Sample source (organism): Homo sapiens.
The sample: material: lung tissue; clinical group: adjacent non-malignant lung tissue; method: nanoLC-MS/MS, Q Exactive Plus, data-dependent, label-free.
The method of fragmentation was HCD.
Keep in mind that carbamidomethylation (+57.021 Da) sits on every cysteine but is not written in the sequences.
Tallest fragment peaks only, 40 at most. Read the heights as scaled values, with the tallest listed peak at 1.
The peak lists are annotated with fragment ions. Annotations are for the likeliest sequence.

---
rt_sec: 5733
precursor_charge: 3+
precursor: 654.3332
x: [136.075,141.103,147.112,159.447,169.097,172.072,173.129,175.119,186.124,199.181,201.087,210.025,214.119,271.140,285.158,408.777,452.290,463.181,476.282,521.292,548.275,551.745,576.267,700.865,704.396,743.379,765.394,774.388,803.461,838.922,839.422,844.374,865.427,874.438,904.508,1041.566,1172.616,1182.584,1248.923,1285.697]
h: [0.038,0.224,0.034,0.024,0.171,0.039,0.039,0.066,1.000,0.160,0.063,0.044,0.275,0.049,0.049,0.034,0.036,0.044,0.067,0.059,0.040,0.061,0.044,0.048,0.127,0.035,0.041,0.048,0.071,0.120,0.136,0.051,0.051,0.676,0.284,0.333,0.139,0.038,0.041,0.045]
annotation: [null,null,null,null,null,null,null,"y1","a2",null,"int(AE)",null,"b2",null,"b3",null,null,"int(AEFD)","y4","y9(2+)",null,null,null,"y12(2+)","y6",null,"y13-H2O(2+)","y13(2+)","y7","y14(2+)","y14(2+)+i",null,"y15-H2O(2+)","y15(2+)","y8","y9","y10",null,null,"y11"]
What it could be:
1. NVAEFDLMHTVVESLTR: high, 99%
Elemental formula: C85H137N23O28S
Precursor error: +2.7 ppm
Explained intensity: 76%
Backbone bonds with an ion: 12 of 16
Species: Homo sapiens
Residues whose order the peaks leave open: N1-V2, V12-E13, S14-T16